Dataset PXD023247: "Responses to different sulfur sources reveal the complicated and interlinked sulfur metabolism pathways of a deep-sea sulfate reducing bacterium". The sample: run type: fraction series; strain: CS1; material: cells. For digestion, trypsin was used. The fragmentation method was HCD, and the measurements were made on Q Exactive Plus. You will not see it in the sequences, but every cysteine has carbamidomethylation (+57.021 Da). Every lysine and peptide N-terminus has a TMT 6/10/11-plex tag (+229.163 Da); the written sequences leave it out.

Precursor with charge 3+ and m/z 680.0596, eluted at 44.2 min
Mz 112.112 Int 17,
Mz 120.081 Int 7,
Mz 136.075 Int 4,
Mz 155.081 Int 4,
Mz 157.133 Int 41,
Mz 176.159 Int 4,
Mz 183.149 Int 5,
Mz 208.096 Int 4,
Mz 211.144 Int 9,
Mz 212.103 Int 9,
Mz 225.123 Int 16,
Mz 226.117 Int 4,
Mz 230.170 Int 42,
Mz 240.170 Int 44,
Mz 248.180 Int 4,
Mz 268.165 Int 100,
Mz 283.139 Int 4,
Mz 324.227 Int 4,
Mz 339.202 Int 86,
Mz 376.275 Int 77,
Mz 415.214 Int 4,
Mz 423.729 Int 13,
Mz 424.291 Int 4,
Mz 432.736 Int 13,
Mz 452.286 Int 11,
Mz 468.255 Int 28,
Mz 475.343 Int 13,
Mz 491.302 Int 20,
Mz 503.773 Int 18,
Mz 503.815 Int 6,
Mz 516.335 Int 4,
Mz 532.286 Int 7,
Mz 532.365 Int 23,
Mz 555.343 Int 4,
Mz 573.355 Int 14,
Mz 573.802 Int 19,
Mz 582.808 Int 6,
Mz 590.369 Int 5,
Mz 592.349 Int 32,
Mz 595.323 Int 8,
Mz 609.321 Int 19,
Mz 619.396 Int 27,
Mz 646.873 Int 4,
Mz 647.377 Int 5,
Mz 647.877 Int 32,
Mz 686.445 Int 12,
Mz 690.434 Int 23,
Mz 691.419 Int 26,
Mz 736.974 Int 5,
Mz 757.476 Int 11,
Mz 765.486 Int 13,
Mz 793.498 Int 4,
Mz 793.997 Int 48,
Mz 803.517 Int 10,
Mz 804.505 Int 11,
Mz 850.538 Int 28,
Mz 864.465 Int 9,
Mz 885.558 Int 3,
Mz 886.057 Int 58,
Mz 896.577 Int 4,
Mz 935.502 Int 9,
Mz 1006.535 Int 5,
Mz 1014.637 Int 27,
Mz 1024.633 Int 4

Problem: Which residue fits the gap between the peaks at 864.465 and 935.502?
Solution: Gap of 71.037 observed, consistent with residue mass 71.037 for alanine (A).

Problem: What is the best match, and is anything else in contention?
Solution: FITDSAAAGTAIASGVK
Estimated probability: 99%

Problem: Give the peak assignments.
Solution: 376.275 [y1], 230.170 [tag ion], 619.396 [y4], 532.365 [y3], 690.434 [y5], 573.355 [b3-H2O], 475.343 [y2], 803.517 [y6], 935.502 [b7], 864.465 [b6], 120.081 [immonium F], 1006.535 [b8]

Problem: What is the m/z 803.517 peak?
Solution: Assignment for m/z 803.517: y6, i.e. the last 6 residues (IASGVK), charge 1+.

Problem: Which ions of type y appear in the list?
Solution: y1, y2, y3, y4, y5 and y6.

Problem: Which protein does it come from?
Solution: Alkaline phosphatase (E8L03_06100, A0ABX6ND43), residues 84 to 100 (shared; other genes: 1).